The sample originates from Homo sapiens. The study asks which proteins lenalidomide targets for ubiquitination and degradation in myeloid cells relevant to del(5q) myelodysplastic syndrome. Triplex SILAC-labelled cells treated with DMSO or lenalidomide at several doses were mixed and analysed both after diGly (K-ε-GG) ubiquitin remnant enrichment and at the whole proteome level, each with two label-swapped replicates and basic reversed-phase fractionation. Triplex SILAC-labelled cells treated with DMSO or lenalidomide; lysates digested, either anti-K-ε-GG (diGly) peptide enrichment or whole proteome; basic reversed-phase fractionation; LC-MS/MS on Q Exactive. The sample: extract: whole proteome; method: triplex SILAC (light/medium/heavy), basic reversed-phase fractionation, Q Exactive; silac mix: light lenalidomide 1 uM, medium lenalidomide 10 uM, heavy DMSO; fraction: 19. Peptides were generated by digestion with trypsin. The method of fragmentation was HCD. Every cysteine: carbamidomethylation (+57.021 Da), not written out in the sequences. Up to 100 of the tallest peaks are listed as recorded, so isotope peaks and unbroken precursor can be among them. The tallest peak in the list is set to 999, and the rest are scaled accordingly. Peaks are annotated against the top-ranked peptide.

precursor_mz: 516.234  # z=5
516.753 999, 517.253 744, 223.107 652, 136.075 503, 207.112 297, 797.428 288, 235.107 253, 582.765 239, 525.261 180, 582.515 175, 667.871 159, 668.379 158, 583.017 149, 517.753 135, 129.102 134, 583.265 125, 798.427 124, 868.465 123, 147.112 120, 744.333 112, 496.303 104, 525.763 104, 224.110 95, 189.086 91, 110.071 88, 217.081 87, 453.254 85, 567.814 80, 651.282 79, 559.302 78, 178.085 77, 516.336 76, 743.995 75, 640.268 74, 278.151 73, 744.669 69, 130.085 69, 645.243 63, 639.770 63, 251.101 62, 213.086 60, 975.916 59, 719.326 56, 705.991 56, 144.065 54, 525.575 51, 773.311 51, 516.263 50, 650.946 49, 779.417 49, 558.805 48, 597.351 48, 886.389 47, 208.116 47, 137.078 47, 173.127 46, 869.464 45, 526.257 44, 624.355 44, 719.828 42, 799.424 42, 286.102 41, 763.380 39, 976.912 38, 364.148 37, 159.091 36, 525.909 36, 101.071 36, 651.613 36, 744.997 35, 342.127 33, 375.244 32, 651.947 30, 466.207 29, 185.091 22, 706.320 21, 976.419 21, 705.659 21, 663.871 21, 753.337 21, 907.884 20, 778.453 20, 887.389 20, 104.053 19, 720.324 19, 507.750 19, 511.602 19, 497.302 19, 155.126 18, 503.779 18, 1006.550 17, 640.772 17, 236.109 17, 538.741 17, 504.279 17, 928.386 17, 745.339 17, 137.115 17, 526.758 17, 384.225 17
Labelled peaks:
mz,ion
147.112,y1
278.151,y2
525.261,y8(2+)
582.765,y9(2+)
719.326,y11(2+)
525.575,y12(3+)
705.659,y17(3+)
743.995,y18(3+)
251.101,b2
886.389,b15(2+)
129.102,y1-H2O
130.085,y1-NH3
223.107,a2
342.127,PDE internal
104.053,M immonium
110.071,H immonium
136.075,Y immonium
159.091,W immonium
137.078,Y immonium+i
224.110,a2+i
525.763,y8(2+)+i
525.909,y12(3+)+i
583.265,y9(2+)+i
719.828,y11(2+)+i
720.324,y11(2+)+2i
744.333,y18(3+)+i
744.669,y18(3+)+2i
744.997,y18(3+)+3i
Best candidate: SYPDEEGPKHWSDSRYEHVMK
Reliability: 0.99
Elemental formula: C113H161N31O37S
Monoisotopic mass: 2576.1390 Da
Matched intensity: 34%
Protein's organism: Homo sapiens
Observed mass: 2576.134 Da
Residues the ladder does not order: S1-Y2, E5-K9, W11-S12, S14-R15, Y16-V19